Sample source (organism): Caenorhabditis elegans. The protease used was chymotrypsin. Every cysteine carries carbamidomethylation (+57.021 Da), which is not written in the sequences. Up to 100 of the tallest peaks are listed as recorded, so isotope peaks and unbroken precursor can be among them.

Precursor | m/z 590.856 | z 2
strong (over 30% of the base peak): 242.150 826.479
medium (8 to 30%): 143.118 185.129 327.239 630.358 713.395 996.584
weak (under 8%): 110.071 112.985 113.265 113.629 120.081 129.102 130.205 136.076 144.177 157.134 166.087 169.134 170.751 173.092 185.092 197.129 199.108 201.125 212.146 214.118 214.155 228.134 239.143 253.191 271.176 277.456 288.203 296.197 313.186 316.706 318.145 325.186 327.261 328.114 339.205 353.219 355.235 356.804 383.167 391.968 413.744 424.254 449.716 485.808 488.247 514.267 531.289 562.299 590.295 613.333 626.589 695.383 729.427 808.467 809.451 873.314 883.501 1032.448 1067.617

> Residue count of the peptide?
It contains 12 residues.

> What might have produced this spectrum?
IAGIPVVGADRL (confident)

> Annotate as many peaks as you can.
157.134 a2, 169.134 internal-PV-CO, 185.129 b2, 197.129 internal-PV, 214.155 a3, 228.134 internal-VGA, 242.150 b3, 271.176 y2-NH3, 288.203 y2, 296.197 internal-PVV, 327.239 a4, 339.205 internal-AGIP, 353.219 internal-PVVG, 355.235 b4, 413.744 y8++, 424.254 internal-PVVGA, 514.267 y5-NH3, 531.289 y5, 613.333 y6-NH3, 630.358 y6, 729.427 y7, 808.467 y8-H2O, 809.451 y8-NH3, 826.479 y8, 996.584 y10, 1067.617 y11

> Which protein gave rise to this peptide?
Eukaryotic translation initiation factor 3 subunit B (eif-3.B, Q9XWI6), residues 50 to 61.

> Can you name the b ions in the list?
b2, b3 and b4.